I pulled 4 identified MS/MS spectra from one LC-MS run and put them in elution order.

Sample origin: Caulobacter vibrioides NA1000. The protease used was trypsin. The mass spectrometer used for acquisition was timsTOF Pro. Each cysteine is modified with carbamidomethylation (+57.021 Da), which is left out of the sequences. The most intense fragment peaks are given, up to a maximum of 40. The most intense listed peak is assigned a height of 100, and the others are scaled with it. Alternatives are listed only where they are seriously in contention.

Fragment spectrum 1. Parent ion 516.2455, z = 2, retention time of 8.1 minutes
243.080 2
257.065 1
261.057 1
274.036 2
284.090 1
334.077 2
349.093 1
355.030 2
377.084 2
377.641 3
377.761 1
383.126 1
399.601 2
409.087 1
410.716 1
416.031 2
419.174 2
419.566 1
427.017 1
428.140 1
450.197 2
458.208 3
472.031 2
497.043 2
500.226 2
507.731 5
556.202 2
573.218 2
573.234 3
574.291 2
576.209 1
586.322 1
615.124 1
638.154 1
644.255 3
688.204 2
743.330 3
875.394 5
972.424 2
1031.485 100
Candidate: REGDDAVNR
Probability correct: 90%
Elemental formula: C39H66N16O17 | Precursor neutral mass: 1030.476 Da
Peaks accounted for: 574.291 y5, 875.394 y8, 458.208 b4, 573.234 b5, 644.255 b6, 743.330 b7, 556.202 b5-NH3, 507.731 precursor-NH3 2+, 1031.485 precursor

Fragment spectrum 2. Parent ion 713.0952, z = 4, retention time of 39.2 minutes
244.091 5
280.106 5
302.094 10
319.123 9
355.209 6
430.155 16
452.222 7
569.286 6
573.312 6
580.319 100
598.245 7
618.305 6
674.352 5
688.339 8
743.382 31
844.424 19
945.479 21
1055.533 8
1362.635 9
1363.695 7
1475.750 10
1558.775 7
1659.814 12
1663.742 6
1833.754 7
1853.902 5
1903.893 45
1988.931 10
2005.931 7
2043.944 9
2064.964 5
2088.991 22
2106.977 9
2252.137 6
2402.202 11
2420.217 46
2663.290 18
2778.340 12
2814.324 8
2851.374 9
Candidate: ADDQPAEWDKLHAWLQTTYPQAHK
Probability correct: 90%
Elemental formula: C129H185N35O39 | Precursor neutral mass: 2848.352 Da
Peaks accounted for: 355.209 y3, 580.319 y5, 743.382 y6, 844.424 y7, 945.479 y8, 2252.137 y18, 2420.217 y20, 2663.290 y22, 2778.340 y23, 302.094 b3, 430.155 b4, 598.245 b6, 1663.742 b14, 2005.931 b17, 2106.977 b18, 1055.533 y9-H2O, 2402.202 y20-H2O, 1988.931 b17-NH3, 2088.991 b18-H2O, 244.091 int DQ

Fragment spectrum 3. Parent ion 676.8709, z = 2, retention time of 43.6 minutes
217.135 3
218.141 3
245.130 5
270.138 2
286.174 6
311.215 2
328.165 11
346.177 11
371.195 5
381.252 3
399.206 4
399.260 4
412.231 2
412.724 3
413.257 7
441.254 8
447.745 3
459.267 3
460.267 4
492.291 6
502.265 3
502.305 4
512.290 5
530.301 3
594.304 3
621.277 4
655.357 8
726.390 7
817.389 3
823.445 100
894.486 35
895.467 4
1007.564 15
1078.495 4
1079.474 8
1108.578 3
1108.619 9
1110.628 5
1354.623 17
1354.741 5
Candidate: MLTLAPAYAVFR
Probability correct: 99%
Elemental formula: C64H101N15O15S | Precursor neutral mass: 1351.727 Da
Peaks accounted for: 492.291 y4, 655.357 y5, 726.390 y6, 823.445 y7, 412.231 y7 2+, 894.486 y8, 447.745 y8 2+, 1007.564 y9, 1108.619 y10, 245.130 b2, 346.177 b3, 459.267 b4, 530.301 b5, 328.165 b3-H2O, 441.254 b4-H2O, 512.290 b5-H2O, 217.135 a2, 502.305 a5, 286.174 int TLA, 399.260 int LTLA, 502.265 int PAYAV

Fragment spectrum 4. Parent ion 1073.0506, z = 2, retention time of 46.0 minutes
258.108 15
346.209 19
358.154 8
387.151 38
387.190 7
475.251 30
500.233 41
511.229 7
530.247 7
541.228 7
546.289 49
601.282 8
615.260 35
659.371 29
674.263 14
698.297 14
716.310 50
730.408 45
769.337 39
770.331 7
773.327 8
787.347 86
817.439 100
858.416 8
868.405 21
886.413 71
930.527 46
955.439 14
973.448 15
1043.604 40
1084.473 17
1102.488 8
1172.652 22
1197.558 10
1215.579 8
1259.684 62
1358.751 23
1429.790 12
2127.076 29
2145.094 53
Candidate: DAAELDTAVSELISALAEAGAK
Probability correct: 99%
Elemental formula: C91H153N23O36 | Precursor neutral mass: 2144.087 Da
Peaks accounted for: 346.209 y4, 475.251 y5, 546.289 y6, 659.371 y7, 730.408 y8, 817.439 y9, 930.527 y10, 1043.604 y11, 1172.652 y12, 1259.684 y13, 1358.751 y14, 1429.790 y15, 258.108 b3, 387.151 b4, 500.233 b5, 615.260 b6, 716.310 b7, 787.347 b8, 886.413 b9, 973.448 b10, 1102.488 b11, 1215.579 b12, 698.297 b7-H2O, 769.337 b8-H2O, 868.405 b9-H2O, 955.439 b10-H2O, 1084.473 b11-H2O, 1197.558 b12-H2O, 858.416 a9, 2145.094 precursor, 387.190 int DTAV